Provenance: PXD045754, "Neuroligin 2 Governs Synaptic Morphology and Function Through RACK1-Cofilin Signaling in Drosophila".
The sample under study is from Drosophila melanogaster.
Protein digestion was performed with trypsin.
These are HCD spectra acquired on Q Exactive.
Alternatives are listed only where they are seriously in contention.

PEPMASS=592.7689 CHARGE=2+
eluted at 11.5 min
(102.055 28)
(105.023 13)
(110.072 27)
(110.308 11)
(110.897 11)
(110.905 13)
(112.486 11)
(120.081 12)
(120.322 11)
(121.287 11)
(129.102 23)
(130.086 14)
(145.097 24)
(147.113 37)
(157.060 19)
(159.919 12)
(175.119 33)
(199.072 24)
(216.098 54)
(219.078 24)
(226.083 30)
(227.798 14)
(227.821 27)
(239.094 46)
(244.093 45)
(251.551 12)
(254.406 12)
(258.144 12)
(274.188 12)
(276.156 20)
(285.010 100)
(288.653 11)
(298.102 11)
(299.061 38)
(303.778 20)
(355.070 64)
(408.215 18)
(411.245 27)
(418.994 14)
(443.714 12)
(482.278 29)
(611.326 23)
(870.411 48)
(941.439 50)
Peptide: NEAGSDEAHVR, high
Modifications: none; Formula: C46H73N17O20; Precursor error: +1.2 ppm; Matched intensity: 38%; Backbone bonds with an ion: 7 of 10; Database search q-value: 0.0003; Protein: Terribly reduced optic lobes, isoform BD (trol, A0ACD4DAU3); Protein positions: 3240-3250; Observed mass: 1183.523 Da
Fragment matches: y1 = 175.119, y2 = 274.188, y3 = 411.245, y4 = 482.278, y5 = 611.326, y8 = 870.411, y9 = 941.439, b2 = 244.093, b2-H2O = 226.083, b3-NH3 = 298.102, a2 = 216.098, E immonium = 102.055, H immonium = 110.072